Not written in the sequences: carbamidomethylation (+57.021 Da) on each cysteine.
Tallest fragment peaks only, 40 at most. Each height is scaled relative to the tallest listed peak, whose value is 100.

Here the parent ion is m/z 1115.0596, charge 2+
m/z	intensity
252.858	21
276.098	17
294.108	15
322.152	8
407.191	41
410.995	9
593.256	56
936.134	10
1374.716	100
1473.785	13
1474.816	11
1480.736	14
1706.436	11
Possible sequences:
1) (+43.01)-SYIEGYVPSQADAVVFEALK (confidence 40%)
2) other (confidence 60%)
Neutral mass: 2228.105 Da
Ion assignments: y13 at 1374.716, b5 at 593.256, b3 at 407.191, b2-H2O at 276.098, b2 at 294.108, y14 at 1473.785

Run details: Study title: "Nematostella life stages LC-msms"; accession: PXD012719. Material from Nematostella vectensis was analysed. For digestion, trypsin was used. Peptides were fragmented with HCD and the spectra were recorded on Q Exactive.